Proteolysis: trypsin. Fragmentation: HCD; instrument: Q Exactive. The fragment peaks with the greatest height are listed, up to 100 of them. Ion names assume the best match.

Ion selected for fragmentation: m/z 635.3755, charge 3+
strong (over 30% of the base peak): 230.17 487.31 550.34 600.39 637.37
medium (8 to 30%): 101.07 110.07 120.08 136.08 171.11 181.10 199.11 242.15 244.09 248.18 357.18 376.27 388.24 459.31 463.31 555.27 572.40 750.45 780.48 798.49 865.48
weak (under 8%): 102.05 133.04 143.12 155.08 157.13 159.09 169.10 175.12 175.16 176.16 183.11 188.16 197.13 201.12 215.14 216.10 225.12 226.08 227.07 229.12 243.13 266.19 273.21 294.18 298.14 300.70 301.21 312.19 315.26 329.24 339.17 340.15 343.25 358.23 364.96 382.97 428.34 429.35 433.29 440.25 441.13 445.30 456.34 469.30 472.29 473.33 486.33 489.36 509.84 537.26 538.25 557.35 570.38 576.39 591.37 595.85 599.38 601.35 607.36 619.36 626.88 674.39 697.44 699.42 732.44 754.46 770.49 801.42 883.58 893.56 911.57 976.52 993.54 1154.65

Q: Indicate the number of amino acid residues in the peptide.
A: It has 14 residues.

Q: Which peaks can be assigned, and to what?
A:
376.27 y1 +K[+229.1629]
463.31 y2 +S
550.34 y3 +S
637.37 y4 +S
750.45 y5 +L
865.48 y6 +D
993.54 y7 +Q
301.21 b1 +[+229.1629]-A
388.24 b2 +S
487.31 b3 +V
600.39 b4 +I
697.44 b5 +P
798.49 b6 +T
911.57 b7 +L
1154.65 b9 +QD
445.30 y2-H2O
619.36 y4-H2O
732.44 y5-H2O
976.52 y7-NH3
469.30 b3-H2O
780.48 b6-H2O
893.56 b7-H2O
273.21 a1
459.31 a3
572.40 a4
770.49 a6
883.58 a7
171.11 internal PT-CO
181.10 internal PT-H2O
183.11 internal LS-H2O
197.13 internal TL-H2O
199.11 internal PT
201.12 internal LS
215.14 internal TL
216.10 internal QD-CO
229.12 internal DL
242.15 internal LQ
244.09 internal QD
294.18 internal IPT-H2O
312.19 internal IPT
357.18 internal LQD
440.25 internal PTLQ
555.27 internal PTLQD
101.07 imm. Q
230.17 tag ion

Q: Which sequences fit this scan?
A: [+229.1629]-ASVIPTLQDLSSSK[+229.1629]
Conf.: 99%

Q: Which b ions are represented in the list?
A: b1, b2, b3, b4, b5, b6, b7 and b9.